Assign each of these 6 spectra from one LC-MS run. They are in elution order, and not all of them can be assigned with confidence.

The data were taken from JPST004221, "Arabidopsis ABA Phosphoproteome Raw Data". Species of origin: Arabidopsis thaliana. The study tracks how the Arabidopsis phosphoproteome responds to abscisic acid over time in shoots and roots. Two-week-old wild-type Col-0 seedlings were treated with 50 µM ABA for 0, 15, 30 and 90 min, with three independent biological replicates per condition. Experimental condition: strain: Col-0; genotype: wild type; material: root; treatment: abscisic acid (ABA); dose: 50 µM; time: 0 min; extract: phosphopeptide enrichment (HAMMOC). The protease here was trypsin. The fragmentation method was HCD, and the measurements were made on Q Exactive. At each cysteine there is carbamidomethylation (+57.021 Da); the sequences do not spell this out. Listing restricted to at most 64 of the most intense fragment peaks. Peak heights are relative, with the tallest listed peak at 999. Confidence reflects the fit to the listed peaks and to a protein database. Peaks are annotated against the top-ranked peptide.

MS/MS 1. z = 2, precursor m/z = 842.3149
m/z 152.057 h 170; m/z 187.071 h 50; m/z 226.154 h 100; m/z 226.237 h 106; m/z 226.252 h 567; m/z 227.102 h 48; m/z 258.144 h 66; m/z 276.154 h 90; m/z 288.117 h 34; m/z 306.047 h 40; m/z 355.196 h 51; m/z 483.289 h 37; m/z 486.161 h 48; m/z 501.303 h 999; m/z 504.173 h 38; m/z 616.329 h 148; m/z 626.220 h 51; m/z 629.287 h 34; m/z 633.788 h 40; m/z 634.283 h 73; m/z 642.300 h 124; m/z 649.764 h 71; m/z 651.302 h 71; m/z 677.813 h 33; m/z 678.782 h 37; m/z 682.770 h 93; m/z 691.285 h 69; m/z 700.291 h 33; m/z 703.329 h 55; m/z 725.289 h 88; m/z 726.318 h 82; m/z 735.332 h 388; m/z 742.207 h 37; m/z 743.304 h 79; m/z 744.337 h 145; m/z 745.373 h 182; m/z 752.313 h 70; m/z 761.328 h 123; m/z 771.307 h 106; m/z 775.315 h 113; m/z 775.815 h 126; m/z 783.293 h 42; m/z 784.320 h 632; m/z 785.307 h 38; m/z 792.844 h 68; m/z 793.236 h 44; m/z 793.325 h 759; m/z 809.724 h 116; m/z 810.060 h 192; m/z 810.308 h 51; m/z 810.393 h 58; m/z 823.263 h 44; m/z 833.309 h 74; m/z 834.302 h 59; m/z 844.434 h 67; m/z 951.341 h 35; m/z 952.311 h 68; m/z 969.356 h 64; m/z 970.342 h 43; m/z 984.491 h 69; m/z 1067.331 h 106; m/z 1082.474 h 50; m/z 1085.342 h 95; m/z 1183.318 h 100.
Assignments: 501.30 y4, 793.33 precursor-H3PO4^2, 745.37 y6, 616.33 y5, 1183.32 b10, 1085.34 b10-H3PO4, 276.15 y2, 833.31 precursor-H2O^2, 649.76 y11-H3PO4^2, 984.49 y9-H3PO4, 844.43 y7, 258.14 y2-H2O, 355.20 int(PKE), 810.31 precursor-CH4SO^2, 187.07 b2, 1082.47 y9, 504.17 b5-H3PO4, 483.29 y4-H2O, 742.21 b7-H3PO4, 288.12 b3, 700.29 y12-H3PO4^2
Proposed peptide: DATS[+79.9663]M[+15.9949]GT[+79.9663]VEDPKEK
Chance of being right: 98%
PTMs: phosphorylation on S4, oxidation on M5 and phosphorylation on T7; Molecular formula: C61H104N16O33P2S; Explained intensity: 40%; Bonds covered: 8 of 13; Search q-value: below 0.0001

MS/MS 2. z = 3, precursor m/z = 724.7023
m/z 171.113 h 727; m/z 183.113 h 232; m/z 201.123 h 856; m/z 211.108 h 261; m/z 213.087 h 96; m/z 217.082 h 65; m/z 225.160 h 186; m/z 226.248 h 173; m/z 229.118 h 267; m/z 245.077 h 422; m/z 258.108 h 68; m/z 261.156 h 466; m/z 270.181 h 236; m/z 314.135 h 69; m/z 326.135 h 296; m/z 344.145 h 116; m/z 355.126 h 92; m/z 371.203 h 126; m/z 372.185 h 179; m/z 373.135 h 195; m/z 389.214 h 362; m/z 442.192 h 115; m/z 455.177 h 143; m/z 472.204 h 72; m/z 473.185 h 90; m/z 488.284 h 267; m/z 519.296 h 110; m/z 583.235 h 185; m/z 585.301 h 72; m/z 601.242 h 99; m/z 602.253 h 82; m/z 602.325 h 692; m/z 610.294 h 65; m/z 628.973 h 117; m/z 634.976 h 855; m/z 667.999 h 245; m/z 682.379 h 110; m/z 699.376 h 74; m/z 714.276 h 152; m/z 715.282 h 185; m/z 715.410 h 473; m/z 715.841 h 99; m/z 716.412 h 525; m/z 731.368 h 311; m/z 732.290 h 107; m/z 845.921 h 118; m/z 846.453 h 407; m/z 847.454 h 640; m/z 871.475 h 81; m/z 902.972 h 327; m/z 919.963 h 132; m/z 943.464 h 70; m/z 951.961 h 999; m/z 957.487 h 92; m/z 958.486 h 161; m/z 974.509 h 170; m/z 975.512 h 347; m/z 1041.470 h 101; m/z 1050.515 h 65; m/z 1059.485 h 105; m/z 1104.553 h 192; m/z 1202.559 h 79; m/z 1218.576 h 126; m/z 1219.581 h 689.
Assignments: 951.96 y16^2, 634.98 y16^3, 171.11 b2, 902.97 y16-H3PO4^2, 731.37 y12^2, 668.00 y17^3, 270.18 b3, 919.96 y16-CH4SO^2, 845.92 y14^2, 442.19 int(PDTQ), 682.38 y12-H3PO4^2, 519.30 y4, 314.14 int(PDT), 1050.52 y8
Proposed peptide: VAVPDTQPLSNPPRT[+79.9663]PM[+15.9949]KK
Chance of being right: 85%
Other contenders: VAVPDTQPLS[+79.9663]NPPRTPM[+15.9949]KK (confidence 5%)
Localization is not certain.
PTMs: phosphorylation on T15 and oxidation on M17; Molecular formula: C91H155N26O31PS; Explained intensity: 28%; Bonds covered: 6 of 18
Probably mixed in: EVDEQMINVQNK/2 at m/z 723.85, with 229.12 b2, 261.16 y2, 344.15 b3, 389.21 y3, 473.19 b4, 488.28 y4, 601.24 b5, 602.33 y5, 715.41 y6, 732.29 b6, 846.45 y7, 974.51 y8, 1218.58 y10

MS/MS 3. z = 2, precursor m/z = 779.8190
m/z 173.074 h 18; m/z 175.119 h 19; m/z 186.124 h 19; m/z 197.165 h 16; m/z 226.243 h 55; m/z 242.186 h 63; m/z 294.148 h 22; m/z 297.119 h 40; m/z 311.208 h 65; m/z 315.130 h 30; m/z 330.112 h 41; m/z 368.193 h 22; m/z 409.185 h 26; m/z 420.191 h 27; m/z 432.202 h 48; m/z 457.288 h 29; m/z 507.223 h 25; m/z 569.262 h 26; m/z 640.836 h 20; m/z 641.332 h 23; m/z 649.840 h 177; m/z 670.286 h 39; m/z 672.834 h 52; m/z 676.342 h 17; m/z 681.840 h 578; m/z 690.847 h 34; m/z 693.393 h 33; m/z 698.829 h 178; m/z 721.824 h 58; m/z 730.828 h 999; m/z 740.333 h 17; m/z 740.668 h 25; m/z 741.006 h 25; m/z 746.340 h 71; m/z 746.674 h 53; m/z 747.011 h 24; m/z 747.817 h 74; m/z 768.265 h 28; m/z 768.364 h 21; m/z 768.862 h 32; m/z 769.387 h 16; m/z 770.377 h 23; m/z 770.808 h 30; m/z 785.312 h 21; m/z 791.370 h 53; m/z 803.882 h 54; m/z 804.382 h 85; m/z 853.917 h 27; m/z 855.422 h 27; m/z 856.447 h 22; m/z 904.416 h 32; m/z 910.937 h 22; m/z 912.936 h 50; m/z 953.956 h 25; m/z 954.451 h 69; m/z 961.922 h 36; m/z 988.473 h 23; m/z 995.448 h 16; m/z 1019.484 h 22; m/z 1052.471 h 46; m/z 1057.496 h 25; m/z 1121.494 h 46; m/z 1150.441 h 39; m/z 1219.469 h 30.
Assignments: 730.83 precursor-H3PO4^2, 747.82 precursor-CH4SO^2, 311.21 b3-H3PO4, 242.19 b2, 791.37 b7, 1052.47 y10-H3PO4, 670.29 y6-H3PO4, 1150.44 y10, 693.39 b7-H3PO4, 1219.47 y11-H3PO4, 770.81 precursor-H2O^2, 768.27 y6, 420.19 y4-H3PO4, 409.19 b3, 507.22 y5-H3PO4, 294.15 y2, 785.31 y7-H3PO4, 676.34 b6, 995.45 y9-H3PO4
Proposed peptide: KIS[+79.9663]GPLDYSGS[+79.9663]M[+15.9949]K
Chance of being right: 75%
Other contenders: KIS[+79.9663]GPLDYS[+79.9663]GSM[+15.9949]K (confidence 25%)
Localization is not certain.

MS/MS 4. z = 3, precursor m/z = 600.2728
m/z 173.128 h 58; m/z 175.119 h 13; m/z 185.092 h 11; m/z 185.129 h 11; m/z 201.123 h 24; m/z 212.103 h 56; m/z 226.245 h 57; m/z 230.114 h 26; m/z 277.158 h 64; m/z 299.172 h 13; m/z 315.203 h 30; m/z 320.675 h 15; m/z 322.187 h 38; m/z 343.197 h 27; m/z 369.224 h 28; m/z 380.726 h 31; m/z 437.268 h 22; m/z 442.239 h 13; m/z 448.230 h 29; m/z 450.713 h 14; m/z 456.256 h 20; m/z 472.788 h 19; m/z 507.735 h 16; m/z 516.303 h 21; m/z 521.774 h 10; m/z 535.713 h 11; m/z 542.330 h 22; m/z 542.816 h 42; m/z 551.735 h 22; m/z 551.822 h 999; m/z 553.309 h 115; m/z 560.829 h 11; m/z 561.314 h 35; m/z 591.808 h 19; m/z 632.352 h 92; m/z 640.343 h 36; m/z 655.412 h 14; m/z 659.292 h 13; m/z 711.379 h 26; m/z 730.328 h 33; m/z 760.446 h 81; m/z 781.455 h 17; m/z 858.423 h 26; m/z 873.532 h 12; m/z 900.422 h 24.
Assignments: 553.31 y5, 277.16 y5^2, 173.13 a2, 640.34 y6, 369.22 y3, 711.38 y7, 201.12 b2, 456.26 y4, 320.68 y6^2, 175.12 y1
Proposed peptide: SLDQQTS[+79.9663]FTASPSPPR
Chance of being right: 45%
Other contenders: SLDQQTSFT[+79.9663]ASPSPPR (confidence 20%); SLDQQT[+79.9663]SFTASPSPPR (confidence 20%)
Localization is not certain.

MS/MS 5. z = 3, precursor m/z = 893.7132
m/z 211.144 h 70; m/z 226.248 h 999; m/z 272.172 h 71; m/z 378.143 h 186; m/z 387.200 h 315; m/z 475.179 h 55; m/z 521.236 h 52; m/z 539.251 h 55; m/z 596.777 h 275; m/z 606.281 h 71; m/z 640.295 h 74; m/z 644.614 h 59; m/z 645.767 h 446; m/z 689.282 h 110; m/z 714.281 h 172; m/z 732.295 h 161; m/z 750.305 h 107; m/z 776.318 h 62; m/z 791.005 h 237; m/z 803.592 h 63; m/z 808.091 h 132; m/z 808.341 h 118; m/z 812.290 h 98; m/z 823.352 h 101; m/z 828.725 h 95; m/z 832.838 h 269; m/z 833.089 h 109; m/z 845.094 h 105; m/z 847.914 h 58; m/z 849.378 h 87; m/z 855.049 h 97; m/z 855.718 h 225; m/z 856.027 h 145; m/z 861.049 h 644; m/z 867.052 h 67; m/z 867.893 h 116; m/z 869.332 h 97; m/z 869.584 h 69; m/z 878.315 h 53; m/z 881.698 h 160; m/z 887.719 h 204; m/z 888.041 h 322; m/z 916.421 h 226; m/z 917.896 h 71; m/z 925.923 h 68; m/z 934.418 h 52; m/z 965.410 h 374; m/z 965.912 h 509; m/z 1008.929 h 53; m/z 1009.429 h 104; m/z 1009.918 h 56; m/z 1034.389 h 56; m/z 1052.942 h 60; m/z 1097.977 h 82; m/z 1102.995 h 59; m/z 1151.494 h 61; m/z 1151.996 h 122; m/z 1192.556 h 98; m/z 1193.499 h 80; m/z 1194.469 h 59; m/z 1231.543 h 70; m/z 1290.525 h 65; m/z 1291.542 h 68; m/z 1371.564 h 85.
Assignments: 861.05 precursor-H3PO4^3, 965.91 y18^2 iso1, 645.77 y11^2, 965.41 y18^2, 888.04 precursor-NH3^3, 387.20 y3, 596.78 y11-H3PO4^2, 916.42 y18-H3PO4^2, 378.14 b3, 732.30 b7-H2O, 1152.00 y22^2 iso1, 867.89 y17-H3PO4^2, 689.28 y12^2, 750.31 b7, 1009.43 y19^2 iso1, 1192.56 y11-H3PO4, 812.29 y7, 1097.98 b22-H3PO4^2, 640.30 y12-H3PO4^2, 211.14 b2, 1290.53 y11, 776.32 y14^2, 1151.49 y22^2, 475.18 y8^2, 1008.93 y19^2, 934.42 b18^2
Proposed peptide: IPS[+79.9663]PTSSPPPSSSSPPFHGSNS[+79.9663]PDR
Chance of being right: 70%
Other contenders: IPS[+79.9663]PTSSPPPSSSSPPFHGS[+79.9663]NSPDR (confidence 20%)
Localization is not certain.

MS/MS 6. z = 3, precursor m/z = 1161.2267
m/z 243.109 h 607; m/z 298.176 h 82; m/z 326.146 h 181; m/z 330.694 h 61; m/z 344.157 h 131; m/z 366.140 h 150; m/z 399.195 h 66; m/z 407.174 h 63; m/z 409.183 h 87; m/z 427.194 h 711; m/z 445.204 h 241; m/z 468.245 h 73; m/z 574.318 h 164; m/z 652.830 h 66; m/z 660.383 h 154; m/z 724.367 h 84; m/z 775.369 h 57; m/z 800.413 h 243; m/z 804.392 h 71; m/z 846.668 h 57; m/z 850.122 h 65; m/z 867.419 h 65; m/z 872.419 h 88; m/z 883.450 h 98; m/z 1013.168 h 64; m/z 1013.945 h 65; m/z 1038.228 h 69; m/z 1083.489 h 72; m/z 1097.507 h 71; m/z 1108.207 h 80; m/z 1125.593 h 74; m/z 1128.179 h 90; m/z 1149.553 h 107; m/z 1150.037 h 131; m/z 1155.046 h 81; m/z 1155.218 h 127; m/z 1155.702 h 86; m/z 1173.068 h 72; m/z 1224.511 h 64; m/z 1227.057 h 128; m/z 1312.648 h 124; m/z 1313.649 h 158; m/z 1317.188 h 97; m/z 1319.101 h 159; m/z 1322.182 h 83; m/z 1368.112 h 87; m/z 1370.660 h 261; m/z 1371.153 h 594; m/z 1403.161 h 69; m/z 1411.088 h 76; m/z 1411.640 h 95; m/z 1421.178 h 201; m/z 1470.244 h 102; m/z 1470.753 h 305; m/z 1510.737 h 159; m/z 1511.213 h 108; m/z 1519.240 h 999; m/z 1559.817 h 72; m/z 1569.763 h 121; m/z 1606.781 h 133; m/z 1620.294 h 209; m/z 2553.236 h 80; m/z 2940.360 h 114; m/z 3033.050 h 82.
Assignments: 1519.24 y28^2, 427.19 b4-H2O, 243.11 b2, 1371.15 y25^2 iso1, 1470.75 y28-H3PO4^2 iso1, 1370.66 y25^2, 800.41 y7, 445.20 b4, 1620.29 y30^2, 1421.18 y26^2, 326.15 b3-H2O, 574.32 y5, 1510.74 y28-NH3^2, 1606.78 y14, 344.16 b3, 1155.22 precursor-H2O^3, 1569.76 y29^2, 1470.24 y28-H3PO4^2, 883.45 y8-H3PO4, 724.37 b7-H2O, 298.18 int(TPV), 468.25 int(PVEAA)
Proposed peptide: NQTTPVTPVEAAFSTETTPVTAEKT[+79.9663]PEPTQTK
Chance of being right: 85%
PTMs: phosphorylation on T25; Molecular formula: C147H238N37O58P; Explained intensity: 61%; Bonds covered: 8 of 31